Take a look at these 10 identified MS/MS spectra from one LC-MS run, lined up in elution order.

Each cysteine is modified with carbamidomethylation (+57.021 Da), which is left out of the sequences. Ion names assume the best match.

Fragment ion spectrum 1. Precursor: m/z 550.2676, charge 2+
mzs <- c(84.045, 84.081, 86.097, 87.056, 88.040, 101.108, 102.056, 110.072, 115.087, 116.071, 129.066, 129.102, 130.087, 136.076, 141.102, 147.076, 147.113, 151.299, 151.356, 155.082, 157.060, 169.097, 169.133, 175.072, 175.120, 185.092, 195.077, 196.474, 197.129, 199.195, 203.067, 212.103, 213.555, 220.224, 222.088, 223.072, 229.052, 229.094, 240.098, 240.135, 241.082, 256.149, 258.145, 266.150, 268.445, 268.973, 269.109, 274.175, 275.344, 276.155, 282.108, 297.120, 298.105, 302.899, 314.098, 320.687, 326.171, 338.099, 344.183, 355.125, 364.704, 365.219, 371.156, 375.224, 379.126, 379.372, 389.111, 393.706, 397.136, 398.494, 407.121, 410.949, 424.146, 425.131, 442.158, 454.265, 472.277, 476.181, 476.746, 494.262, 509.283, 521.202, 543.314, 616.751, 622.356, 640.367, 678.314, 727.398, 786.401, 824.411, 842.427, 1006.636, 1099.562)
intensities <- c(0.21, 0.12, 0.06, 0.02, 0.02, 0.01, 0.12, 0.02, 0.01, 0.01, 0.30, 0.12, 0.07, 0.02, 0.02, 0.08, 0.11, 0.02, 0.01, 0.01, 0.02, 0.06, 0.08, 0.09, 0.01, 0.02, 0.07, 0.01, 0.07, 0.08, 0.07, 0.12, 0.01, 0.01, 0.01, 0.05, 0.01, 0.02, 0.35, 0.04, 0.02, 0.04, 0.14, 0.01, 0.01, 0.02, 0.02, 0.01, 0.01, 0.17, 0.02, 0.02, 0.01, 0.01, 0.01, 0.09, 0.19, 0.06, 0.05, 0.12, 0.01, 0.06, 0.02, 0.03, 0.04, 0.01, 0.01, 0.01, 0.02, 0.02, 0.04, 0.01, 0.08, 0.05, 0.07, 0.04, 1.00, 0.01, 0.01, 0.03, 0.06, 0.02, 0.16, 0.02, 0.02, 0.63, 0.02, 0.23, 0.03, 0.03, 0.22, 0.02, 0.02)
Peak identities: y1+ +K at 147.113, y2+ +E at 276.155, y3+ +V at 375.224, y4+ +P at 472.277, y5+ +A at 543.314, y6+ +P at 640.367, y6++ at 320.687, y7+ +S at 727.398, y8+ +D at 842.427, y1-H2O+ at 129.102, y1-NH3+ at 130.087, y2-H2O+ at 258.145, y4-H2O+ at 454.265, y6-H2O+ at 622.356, y8-H2O+ at 824.411, b2-H2O+ at 240.098, b2-NH3+ at 241.082, b3-H2O+ at 355.125, b4-H2O+ at 442.158, a1+ at 102.056, int PA-CO at 141.102, int PA at 169.097, int PV-CO at 169.133, int DS-CO at 175.072, int SP at 185.092, int PV at 197.129, int DS at 203.067, int PAP at 266.150, int PVE at 326.171, int PAPV at 365.219, int DSPA at 371.156, int PAPVE at 494.262, imm(E-H2O) at 84.045, imm(K-NH3) at 84.081, imm(D) at 88.040, imm(K) at 101.108
ID: EQDSPAPVEK
Probability correct: 99%
Precursor mass error: +1.2 ppm | Share of listed intensity explained: 72% | Cleavages seen: 8 of 9 | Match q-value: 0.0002 | Neutral mass: 1098.521 Da

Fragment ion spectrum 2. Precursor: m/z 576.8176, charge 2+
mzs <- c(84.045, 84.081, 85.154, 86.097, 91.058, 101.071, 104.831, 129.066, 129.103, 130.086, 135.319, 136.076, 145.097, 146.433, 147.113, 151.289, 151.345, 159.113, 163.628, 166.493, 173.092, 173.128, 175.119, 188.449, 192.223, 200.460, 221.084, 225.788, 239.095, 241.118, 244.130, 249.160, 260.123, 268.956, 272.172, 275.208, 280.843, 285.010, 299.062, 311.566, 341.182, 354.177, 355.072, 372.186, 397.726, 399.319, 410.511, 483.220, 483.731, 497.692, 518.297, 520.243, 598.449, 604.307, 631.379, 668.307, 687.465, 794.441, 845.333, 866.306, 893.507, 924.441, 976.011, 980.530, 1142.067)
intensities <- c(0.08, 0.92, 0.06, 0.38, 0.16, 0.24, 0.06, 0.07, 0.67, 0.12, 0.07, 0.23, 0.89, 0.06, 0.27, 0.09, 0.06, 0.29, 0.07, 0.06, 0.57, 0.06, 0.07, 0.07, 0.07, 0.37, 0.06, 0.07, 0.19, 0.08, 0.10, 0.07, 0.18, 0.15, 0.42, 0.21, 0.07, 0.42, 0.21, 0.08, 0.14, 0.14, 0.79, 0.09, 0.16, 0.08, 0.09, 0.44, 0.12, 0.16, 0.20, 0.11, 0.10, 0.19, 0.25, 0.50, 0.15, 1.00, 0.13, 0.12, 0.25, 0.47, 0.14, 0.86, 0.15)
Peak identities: y1+ +K at 147.113, y2+ +K at 275.208, y4+ +QD at 518.297, y5+ +I at 631.379, y6+ +Y at 794.441, y6++ at 397.726, y7+ +V at 893.507, y8+ +S at 980.530, b2+ +TA at 173.092, b3+ +S at 260.123, y1-H2O+ at 129.103, y1-NH3+ at 130.086, b4-H2O+ at 341.182, a2+ at 145.097, int QDK at 372.186, int YIQD at 520.243, imm(Q-NH3) at 84.045, imm(K-NH3) at 84.081, imm(L/I) at 86.097, imm(Q) at 101.071, imm(Y) at 136.076
ID: TASVYIQDKK
Probability correct: 99%
Precursor mass error: +1.7 ppm | Share of listed intensity explained: 51% | Cleavages seen: 7 of 9 | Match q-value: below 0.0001 | Neutral mass: 1151.621 Da

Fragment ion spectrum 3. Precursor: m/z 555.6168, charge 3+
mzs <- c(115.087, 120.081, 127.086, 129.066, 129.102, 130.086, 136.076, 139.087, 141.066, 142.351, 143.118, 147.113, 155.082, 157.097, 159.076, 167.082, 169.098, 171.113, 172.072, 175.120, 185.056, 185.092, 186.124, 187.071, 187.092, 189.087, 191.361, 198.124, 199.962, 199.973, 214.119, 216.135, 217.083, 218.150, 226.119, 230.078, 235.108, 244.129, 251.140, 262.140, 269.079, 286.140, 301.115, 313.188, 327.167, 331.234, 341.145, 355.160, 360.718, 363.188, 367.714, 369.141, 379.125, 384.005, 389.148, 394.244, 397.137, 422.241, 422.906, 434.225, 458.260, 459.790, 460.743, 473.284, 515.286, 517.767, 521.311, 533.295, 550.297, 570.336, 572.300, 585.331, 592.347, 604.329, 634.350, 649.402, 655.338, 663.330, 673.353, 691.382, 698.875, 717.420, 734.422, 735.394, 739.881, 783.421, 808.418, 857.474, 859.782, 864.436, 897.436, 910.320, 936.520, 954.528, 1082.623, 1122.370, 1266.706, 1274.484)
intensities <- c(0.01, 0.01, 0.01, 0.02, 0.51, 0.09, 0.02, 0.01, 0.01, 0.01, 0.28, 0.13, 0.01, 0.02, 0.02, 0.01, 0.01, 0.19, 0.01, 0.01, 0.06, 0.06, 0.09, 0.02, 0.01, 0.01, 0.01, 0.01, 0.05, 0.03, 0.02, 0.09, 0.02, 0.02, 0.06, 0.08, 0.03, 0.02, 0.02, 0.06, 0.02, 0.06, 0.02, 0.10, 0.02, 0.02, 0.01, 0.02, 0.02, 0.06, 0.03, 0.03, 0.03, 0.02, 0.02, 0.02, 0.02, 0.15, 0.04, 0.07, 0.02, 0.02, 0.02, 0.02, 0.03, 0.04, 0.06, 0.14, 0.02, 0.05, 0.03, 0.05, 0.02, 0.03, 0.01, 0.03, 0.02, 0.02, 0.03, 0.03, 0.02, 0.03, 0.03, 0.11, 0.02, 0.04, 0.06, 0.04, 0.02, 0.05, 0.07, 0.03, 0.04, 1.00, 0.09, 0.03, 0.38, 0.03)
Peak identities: y1+ +K at 147.113, y2+ +A at 218.150, y3+ +I at 331.234, y6+ +SSE at 634.350, y7+ +T at 735.394, y8+ +E at 864.436, b4+ at 458.260, b5+ +N at 572.300, b6+ +T at 673.353, y1-H2O+ at 129.102, y1-NH3+ at 130.086, b6-H2O+ at 655.338
ID: KLSENTQETSSEIAK
Probability correct: 90%
Precursor mass error: +1.3 ppm | Share of listed intensity explained: 18% | Cleavages seen: 9 of 14 | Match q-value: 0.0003 | Neutral mass: 1663.829 Da

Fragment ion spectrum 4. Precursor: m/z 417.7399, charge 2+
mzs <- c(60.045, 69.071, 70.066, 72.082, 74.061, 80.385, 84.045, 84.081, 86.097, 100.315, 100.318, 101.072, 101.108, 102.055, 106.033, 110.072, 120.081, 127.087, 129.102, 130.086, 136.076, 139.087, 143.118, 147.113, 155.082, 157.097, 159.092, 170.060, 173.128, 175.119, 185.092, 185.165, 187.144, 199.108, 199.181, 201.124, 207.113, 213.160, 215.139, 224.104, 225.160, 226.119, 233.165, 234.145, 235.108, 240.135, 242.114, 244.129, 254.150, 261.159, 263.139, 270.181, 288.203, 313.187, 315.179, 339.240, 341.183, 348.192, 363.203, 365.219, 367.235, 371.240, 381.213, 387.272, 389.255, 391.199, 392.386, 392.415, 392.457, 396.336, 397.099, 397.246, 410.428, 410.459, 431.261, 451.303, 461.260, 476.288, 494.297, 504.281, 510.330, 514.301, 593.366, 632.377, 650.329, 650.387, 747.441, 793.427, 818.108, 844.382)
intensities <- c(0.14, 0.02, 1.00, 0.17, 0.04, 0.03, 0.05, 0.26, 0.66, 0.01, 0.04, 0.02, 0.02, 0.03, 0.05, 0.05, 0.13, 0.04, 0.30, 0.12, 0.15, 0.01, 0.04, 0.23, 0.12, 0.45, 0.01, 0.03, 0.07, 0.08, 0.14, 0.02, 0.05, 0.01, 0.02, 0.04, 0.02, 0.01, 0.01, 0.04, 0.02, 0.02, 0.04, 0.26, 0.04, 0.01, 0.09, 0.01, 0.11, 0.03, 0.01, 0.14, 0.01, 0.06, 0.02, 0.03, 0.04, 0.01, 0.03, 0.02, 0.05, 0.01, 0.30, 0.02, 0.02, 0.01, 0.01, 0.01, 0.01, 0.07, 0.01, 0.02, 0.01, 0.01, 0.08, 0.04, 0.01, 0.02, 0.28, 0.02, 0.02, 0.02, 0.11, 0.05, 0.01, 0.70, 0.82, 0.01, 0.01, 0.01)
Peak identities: y1+ +K at 147.113, y2+ +S at 234.145, y3+ +F at 381.213, y4+ +I at 494.297, y5+ +V at 593.366, y6+ +G at 650.387, y7+ +P at 747.441, b2+ +SP at 185.092, b3+ +G at 242.114, b4+ +V at 341.183, y1-H2O+ at 129.102, y1-NH3+ at 130.086, y3-H2O+ at 363.203, y4-H2O+ at 476.288, y6-H2O+ at 632.377, y7-H2O++ at 365.219, b3-H2O+ at 224.104, a1+ at 60.045, a2+ at 157.097, a4+ at 313.187, int PG-CO at 127.087, int PG at 155.082, int VI-CO at 185.165, int FS-CO at 207.113, int VI at 213.160, int IF-CO at 233.165, int FS at 235.108, int PGV at 254.150, int IF at 261.159, int GVI at 270.181, int IFS at 348.192, int PGVI at 367.235, int PGVIF at 514.301, imm(P) at 70.066, imm(V) at 72.082, imm(K-NH3) at 84.081, imm(L/I) at 86.097, imm(K) at 101.108, imm(F) at 120.081
ID: SPGVIFSK
Probability correct: 99%
Precursor mass error: +0.7 ppm | Share of listed intensity explained: 83% | Cleavages seen: 7 of 7 | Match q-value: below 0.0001 | Neutral mass: 833.465 Da

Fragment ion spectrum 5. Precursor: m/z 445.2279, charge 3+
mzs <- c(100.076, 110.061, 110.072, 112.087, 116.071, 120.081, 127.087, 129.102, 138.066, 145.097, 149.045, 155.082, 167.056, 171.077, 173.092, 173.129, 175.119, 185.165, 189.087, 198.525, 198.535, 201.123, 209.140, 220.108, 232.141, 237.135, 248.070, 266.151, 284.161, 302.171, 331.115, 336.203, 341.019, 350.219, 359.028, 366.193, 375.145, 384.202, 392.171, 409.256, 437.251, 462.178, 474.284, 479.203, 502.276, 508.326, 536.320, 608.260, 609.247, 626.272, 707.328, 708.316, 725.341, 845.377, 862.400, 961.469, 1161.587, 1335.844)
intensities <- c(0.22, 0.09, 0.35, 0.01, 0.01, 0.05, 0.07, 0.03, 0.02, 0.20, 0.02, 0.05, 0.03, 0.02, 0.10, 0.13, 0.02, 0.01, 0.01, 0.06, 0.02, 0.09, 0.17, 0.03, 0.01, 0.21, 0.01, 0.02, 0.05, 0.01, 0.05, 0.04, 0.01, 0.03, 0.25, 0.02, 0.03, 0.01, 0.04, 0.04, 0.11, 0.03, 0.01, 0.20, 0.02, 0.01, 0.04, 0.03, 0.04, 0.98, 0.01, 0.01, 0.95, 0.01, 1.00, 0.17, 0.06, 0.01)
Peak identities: y1+ +R at 175.119, y2+ +G at 232.141, y3+ +C at 392.171, y4+ +S at 479.203, y5+ +F at 626.272, y6+ +V at 725.341, y7+ +H at 862.400, y8+ +V at 961.469, y10+ +SL at 1161.587, b2+ +AT at 173.092, y3-NH3+ at 375.145, y4-NH3+ at 462.178, y5-H2O+ at 608.260, y5-NH3+ at 609.247, y6-H2O+ at 707.328, y6-NH3+ at 708.316, y7-NH3+ at 845.377, b2-H2O+ at 155.082, a2+ at 145.097, int TS-H2O at 171.077, int SL-CO at 173.129, int TS at 189.087, int SL at 201.123, int VH-CO at 209.140, int VH at 237.135, int SC at 248.070, int TSL-H2O at 284.161, int TSL at 302.171, int VHV at 336.203, int LVH at 350.219, int HVF at 384.202, int SLVH at 437.251, imm(H) at 110.072, imm(R-NH3) at 112.087, imm(F) at 120.081
ID: ATSLVHVFSCGR
Probability correct: 99%
Precursor mass error: +0.8 ppm | Share of listed intensity explained: 83% | Cleavages seen: 9 of 11 | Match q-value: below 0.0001 | Neutral mass: 1332.662 Da

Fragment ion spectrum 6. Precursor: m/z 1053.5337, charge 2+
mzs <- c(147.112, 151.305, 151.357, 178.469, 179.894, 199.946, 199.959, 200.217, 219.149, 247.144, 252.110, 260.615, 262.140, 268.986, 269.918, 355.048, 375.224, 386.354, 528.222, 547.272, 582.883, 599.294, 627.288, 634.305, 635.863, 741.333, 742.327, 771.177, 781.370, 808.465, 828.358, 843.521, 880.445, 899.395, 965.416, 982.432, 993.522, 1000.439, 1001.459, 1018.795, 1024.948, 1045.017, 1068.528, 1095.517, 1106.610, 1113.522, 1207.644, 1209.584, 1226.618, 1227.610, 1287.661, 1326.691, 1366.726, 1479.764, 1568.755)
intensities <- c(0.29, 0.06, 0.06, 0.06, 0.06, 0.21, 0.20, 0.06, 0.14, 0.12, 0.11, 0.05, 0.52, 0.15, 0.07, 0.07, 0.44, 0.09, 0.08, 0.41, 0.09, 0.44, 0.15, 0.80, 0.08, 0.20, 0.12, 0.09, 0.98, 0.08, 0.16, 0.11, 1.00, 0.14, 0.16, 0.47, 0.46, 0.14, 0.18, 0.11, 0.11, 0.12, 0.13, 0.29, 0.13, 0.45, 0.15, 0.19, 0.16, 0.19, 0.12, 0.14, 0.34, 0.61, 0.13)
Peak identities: y1+ +K at 147.112, y2+ +D at 262.140, y3+ +L at 375.224, y5+ +GD at 547.272, y6+ +S at 634.305, y7+ +F at 781.370, y8+ +V at 880.445, y9+ +I at 993.522, y10+ +I at 1106.610, y11+ +T at 1207.644, y14+ +NSA at 1479.764, b2+ +VF at 247.144, b5+ +ENH at 627.288, b6+ +N at 741.333, b7+ +S at 828.358, b8+ +A at 899.395, b9+ +T at 1000.439, b10+ +I at 1113.522, b11+ +I at 1226.618, b9-H2O+ at 982.432, b10-H2O+ at 1095.517, b11-NH3+ at 1209.584, a2+ at 219.149, a5+ at 599.294, precursor-NH3++ at 1045.017, int NH at 252.110, int FENH at 528.222
ID: VFENHNSATIIVFSGDLDK
Probability correct: 99%
Precursor mass error: +4.7 ppm | Share of listed intensity explained: 73% | Cleavages seen: 14 of 18 | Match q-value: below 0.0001 | Neutral mass: 2105.053 Da

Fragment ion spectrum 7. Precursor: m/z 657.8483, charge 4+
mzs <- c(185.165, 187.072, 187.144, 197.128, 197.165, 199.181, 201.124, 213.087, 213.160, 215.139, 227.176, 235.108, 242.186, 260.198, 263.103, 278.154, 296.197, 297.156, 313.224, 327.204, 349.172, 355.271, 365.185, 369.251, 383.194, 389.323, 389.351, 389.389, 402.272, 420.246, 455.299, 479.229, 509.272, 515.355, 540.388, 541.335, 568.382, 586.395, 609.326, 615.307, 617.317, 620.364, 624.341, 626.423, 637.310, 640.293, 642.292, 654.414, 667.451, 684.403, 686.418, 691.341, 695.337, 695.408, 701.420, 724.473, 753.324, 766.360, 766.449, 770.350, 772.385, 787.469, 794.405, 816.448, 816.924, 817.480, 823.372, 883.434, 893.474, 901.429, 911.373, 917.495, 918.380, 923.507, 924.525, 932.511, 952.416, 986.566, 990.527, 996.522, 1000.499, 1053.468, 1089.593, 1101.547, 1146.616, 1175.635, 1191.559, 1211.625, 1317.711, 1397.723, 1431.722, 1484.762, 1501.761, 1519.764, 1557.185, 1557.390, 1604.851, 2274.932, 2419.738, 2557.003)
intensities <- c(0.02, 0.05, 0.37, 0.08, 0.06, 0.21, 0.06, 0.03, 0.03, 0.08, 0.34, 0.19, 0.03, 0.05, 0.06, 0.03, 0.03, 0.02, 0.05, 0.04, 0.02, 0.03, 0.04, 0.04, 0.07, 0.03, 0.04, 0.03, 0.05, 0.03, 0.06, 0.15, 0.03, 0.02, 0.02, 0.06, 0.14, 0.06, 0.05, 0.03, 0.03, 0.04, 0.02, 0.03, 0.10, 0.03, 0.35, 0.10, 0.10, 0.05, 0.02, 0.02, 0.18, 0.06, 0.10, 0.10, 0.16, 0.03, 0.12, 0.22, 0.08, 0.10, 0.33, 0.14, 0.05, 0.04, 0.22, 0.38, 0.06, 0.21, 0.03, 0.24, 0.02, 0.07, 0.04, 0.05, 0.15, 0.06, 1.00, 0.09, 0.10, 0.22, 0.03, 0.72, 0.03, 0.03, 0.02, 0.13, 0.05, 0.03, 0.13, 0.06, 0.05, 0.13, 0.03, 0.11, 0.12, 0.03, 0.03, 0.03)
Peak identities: y2+ +MK at 278.154, y3+ +S at 365.185, y5+ +GG at 479.229, y6+ +Y at 642.292, y7+ +Q at 770.350, y8+ +I at 883.434, y9+ +I at 996.522, b2+ +KI at 242.186, b3+ +I at 355.271, b5+ +AD at 541.335, b6+ +I at 654.414, b7+ +Y at 817.480, b8+ +D at 932.511, b10+ +KD at 1175.635, b12+ +AA at 1317.711, b14+ +DS at 1519.764, b15++ +I at 816.924, y7-NH3+ at 753.324, b14-H2O+ at 1501.761, a6+ at 626.423
ID: KIIADIYDKDAADSIIIQYGGSMK
Probability correct: 99%
Precursor mass error: +4.7 ppm | Share of listed intensity explained: 20% | Cleavages seen: 16 of 23 | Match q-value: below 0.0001 | Neutral mass: 2627.364 Da
Probably co-isolated: TITVEYFLSDK/2 at m/z 658.34, with b2+ at 215.139, y3+ at 349.172, y5+ at 609.326, y6+ at 772.385, y7+ at 901.429, y8+ at 1000.499, y9+ at 1101.547

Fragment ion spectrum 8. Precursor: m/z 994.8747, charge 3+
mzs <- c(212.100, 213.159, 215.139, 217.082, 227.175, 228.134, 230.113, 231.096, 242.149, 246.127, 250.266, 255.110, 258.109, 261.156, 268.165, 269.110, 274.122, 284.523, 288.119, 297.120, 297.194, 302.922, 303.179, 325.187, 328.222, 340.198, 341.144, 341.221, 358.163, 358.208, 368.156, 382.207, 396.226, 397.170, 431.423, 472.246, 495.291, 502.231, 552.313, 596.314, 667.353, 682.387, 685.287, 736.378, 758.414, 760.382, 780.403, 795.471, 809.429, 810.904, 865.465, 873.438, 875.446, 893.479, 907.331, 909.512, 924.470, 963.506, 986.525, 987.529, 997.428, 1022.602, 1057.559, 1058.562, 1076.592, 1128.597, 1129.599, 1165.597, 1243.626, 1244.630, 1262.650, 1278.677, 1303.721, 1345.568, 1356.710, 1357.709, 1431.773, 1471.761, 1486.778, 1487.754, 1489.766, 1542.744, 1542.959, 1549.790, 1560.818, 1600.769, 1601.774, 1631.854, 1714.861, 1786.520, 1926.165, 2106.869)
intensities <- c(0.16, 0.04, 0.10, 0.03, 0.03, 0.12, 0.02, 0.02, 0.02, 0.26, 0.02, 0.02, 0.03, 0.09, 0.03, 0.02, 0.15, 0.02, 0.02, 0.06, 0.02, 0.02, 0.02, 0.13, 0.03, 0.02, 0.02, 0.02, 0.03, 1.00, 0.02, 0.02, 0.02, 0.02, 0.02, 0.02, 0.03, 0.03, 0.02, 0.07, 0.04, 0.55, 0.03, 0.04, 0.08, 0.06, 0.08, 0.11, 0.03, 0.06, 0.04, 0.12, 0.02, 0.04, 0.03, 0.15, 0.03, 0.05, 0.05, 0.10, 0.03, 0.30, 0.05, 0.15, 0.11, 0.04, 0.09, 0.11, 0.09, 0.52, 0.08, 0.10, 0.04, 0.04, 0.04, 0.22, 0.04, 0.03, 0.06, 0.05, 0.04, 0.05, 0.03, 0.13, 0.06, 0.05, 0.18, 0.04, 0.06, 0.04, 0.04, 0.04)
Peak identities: y3+ +GGK at 261.156, y4+ +P at 358.208, y7+ +PNI at 682.387, y8+ +L at 795.471, y9+ +N at 909.512, y10+ +L at 1022.602, y23++ at 1129.599, b2+ +IN at 228.134, b3+ +P at 325.187, b4+ +A at 396.226, b5+ +V at 495.291, b9+ at 963.506, b10+ +I at 1076.592, b13+ +GGL at 1303.721, b16+ +DAA at 1560.818, b17+ +A at 1631.854, b19++ +DT at 924.470, y4-H2O+ at 340.198, b8-NH3+ at 809.429, b15-H2O+ at 1471.761, a3+ at 297.194, int TI at 215.139, int DT at 217.082, int IL at 227.175, int DAA at 258.109, int PAV at 268.165, int ADT at 288.119, int TIL at 328.222, int ILN at 341.221, int NPAV at 382.207
ID: INPAVMVTHIGGLDAAADTILNLPNIPGGK
Probability correct: 99%
Precursor mass error: +0.5 ppm | Share of listed intensity explained: 44% | Cleavages seen: 17 of 29 | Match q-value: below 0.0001 | Neutral mass: 2981.602 Da

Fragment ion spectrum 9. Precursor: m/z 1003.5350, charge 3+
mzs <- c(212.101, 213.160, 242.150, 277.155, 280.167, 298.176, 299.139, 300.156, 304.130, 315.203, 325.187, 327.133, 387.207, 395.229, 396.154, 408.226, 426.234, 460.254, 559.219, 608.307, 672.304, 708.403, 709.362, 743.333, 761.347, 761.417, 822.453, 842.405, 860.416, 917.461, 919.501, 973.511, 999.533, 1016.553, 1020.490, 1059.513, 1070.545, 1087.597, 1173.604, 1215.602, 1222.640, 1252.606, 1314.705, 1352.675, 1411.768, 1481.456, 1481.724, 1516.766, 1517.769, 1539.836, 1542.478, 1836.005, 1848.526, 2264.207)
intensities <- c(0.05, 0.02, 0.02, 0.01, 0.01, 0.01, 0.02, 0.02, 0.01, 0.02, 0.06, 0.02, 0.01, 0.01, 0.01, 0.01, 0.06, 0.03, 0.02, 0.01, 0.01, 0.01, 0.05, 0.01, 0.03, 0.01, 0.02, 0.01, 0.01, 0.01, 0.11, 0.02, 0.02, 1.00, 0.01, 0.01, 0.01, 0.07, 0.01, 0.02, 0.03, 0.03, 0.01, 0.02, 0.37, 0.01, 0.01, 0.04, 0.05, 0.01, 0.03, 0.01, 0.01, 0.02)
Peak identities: y6+ at 709.362, y7+ +L at 822.453, y8+ +P at 919.501, y8++ at 460.254, y9+ +P at 1016.553, y10+ +A at 1087.597, y12+ +NL at 1314.705, y13+ +P at 1411.768, y14+ +Q at 1539.836, b6+ at 761.347, b7+ +V at 860.416, b9+ +AQ at 1059.513, y9-NH3+ at 999.533, y10-NH3+ at 1070.545, y14-H2O++ at 761.417, b3-H2O+ at 304.130, b6-H2O+ at 743.333, b7-H2O+ at 842.405, b11-NH3+ at 1252.606, int PN at 212.101, int LV at 213.160, int QL at 242.150, int YL at 277.155, int LPS-H2O at 280.167, int LPS at 298.176, int YY-CO at 299.139, int PNL at 325.187, int YY at 327.133, int PPLS at 395.229, int QLPS at 426.234
ID: ASYYYLVAQLPSLQPNLAPPLSTAQFR
Probability correct: 90%
Precursor mass error: +0.8 ppm | Share of listed intensity explained: 83% | Cleavages seen: 11 of 26 | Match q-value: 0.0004 | Neutral mass: 3007.583 Da

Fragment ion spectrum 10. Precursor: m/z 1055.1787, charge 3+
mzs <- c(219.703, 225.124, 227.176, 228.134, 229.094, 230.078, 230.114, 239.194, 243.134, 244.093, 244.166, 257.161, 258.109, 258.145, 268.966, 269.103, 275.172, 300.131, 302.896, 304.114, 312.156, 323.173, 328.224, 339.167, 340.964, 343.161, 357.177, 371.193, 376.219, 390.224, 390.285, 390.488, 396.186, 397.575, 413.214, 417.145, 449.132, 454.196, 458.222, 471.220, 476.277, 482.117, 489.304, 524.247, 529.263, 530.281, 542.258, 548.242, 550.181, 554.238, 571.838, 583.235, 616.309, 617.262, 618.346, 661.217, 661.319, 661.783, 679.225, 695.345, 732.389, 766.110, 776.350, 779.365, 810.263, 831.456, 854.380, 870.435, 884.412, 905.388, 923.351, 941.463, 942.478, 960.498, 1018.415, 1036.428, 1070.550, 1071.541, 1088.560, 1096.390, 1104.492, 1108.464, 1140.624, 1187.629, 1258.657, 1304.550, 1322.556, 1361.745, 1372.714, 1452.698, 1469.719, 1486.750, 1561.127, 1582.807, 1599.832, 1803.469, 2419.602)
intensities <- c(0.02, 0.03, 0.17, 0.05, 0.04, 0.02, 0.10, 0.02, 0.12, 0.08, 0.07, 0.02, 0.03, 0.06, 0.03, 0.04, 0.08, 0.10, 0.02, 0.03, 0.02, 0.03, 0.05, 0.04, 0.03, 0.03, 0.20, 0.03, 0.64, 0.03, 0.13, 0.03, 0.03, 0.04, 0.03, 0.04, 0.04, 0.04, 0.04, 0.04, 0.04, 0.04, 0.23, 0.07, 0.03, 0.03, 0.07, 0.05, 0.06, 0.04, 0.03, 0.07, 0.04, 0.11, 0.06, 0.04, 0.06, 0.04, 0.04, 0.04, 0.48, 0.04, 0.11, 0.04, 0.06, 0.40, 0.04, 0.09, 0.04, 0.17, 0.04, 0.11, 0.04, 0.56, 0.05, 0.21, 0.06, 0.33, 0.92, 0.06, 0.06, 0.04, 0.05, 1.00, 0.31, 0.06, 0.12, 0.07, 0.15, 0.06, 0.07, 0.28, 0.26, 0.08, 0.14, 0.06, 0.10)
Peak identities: y2+ +QK at 275.172, y3+ +T at 376.219, y4+ +I at 489.304, y5+ +E at 618.346, y6+ +N at 732.389, y7+ +V at 831.456, y8+ +E at 960.498, y9+ +Q at 1088.560, y10+ +V at 1187.629, y11+ +A at 1258.657, y12+ +N at 1372.714, y13+ +N at 1486.750, y14+ +I at 1599.832, b2+ +LI at 227.176, b3+ +T at 328.224, b5+ +DS at 530.281, b6+ +M at 661.319, b7+ +D at 776.350, b8+ +E at 905.388, b9+ +M at 1036.428, b13+ at 1322.556, y2-H2O+ at 257.161, y2-NH3+ at 258.145, y8-H2O+ at 942.478, y9-H2O+ at 1070.550, y9-NH3+ at 1071.541, y13-NH3+ at 1469.719, y14-NH3+ at 1582.807, b9-H2O+ at 1018.415, b13-H2O+ at 1304.550, int EI-H2O at 225.124, int IN at 228.134, int NN at 229.094, int TQ at 230.114, int EI at 243.134, int NE at 244.093, int QE at 258.109, int NNA at 300.131, int TDS at 304.114, int VQE-H2O at 339.167, int EVN at 343.161, int VQE at 357.177, int INNA at 413.214, int DSMD at 449.132, int NEIT at 458.222, int QEVN at 471.220
ID: LITDSMDEMASGAIQINNAVQEVNEITQK as its M+1 isotope
Probability correct: 90%
Share of listed intensity explained: 75% | Cleavages seen: 21 of 28 | Neutral mass: 3162.514 Da (M+1 peak)

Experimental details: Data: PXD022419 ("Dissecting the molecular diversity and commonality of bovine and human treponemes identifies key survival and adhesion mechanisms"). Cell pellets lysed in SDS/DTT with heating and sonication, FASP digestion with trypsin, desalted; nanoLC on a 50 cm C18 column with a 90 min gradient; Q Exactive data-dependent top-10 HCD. Conditions of this sample: organism: Treponema phagedenis; material: cell pellet. Enzyme: trypsin. Mass spectrometer: Q Exactive.